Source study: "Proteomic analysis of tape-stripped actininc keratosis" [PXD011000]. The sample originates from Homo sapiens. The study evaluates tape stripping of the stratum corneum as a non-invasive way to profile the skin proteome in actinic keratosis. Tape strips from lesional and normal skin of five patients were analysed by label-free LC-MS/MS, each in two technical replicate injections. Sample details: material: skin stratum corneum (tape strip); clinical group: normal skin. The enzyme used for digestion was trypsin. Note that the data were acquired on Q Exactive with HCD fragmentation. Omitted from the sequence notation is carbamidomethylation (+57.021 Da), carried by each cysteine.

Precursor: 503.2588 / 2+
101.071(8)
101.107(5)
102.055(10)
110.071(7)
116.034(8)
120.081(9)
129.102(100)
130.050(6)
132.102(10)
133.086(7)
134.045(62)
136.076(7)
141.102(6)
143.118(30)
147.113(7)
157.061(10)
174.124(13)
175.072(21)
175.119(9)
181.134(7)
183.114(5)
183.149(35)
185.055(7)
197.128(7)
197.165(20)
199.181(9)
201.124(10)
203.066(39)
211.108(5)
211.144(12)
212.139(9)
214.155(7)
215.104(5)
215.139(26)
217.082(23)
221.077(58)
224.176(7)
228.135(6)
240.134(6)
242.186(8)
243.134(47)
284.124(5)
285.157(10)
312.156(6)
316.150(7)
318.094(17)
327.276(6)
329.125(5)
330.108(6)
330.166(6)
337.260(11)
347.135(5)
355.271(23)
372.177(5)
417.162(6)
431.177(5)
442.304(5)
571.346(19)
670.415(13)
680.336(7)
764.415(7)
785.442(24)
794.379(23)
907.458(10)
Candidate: KLISEVDSD
Probability: 0.99
Lower-ranked matches: none found
PTMs: none; Formula: C42H72N10O18; Calculated monoisotopic mass: 1004.5026 Da; Precursor mass error: +0.4 ppm; Matched intensity: 37%; Species: Homo sapiens; Neutral mass: 1004.503 Da; Cleavage: one end was not made by the enzyme; Order taken from the database: K1-L2
Fragment ions:
101.071(8) = none
101.107(5) = a1
102.055(10) = immonium E
110.071(7) = none
116.034(8) = y1-18
120.081(9) = none
129.102(100) = none
130.050(6) = none
132.102(10) = none
133.086(7) = none
134.045(62) = y1
136.076(7) = none
141.102(6) = none
143.118(30) = none
147.113(7) = none
157.061(10) = none
174.124(13) = none
175.072(21) = none
175.119(9) = none
181.134(7) = none
183.114(5) = none
183.149(35) = none
185.055(7) = none
197.128(7) = none
197.165(20) = none
199.181(9) = none
201.124(10) = none
203.066(39) = y2-18
211.108(5) = none
211.144(12) = none
212.139(9) = none
214.155(7) = none
215.104(5) = none
215.139(26) = none
217.082(23) = none
221.077(58) = y2
224.176(7) = b2-18
228.135(6) = none
240.134(6) = none
242.186(8) = b2
243.134(47) = none
284.124(5) = none
285.157(10) = none
312.156(6) = ISE-18 internal
316.150(7) = SEV internal
318.094(17) = y3-18
327.276(6) = a3
329.125(5) = none
330.108(6) = none
330.166(6) = ISE internal
337.260(11) = b3-18
347.135(5) = none
355.271(23) = b3
372.177(5) = none
417.162(6) = y4-18
431.177(5) = SEVD internal
442.304(5) = b4
571.346(19) = b5
670.415(13) = b6
680.336(7) = none
764.415(7) = none
785.442(24) = b7
794.379(23) = none
907.458(10) = none